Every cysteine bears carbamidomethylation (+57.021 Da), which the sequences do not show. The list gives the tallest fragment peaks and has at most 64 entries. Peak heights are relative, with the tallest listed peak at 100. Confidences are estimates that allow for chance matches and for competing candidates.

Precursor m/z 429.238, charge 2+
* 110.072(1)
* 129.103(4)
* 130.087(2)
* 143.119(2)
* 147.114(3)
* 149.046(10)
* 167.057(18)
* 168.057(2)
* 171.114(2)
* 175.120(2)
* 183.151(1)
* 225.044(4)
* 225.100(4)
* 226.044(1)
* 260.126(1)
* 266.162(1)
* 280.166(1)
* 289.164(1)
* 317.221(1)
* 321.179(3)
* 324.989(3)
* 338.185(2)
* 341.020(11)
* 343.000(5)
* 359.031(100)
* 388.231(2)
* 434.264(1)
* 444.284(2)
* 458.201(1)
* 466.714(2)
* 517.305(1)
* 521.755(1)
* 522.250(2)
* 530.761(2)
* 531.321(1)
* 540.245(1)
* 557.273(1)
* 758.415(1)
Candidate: VANEPSLK
Probability correct: 90%
Explained intensity: 8%; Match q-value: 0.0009; From protein: Ensconsin (MAP7, Q14244); Protein's organism: Homo sapiens; Observed mass: 856.461 Da
Interpreted peaks:
y1-H2O: 129.10
y1: 147.11
y1-NH3: 130.09
a2: 143.12
y4: 444.28
b2: 171.11
y7: 758.42

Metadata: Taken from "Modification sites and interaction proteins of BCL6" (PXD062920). The sample originates from Homo sapiens. Experimental condition: material: BCL6 immunocomplex gel band; extract: BCL6 immunoprecipitation, in-gel trypsin digest; treatment: bait: BCL6. Peptides were generated by digestion with trypsin. Instrument = Orbitrap Fusion Lumos; fragmentation = HCD.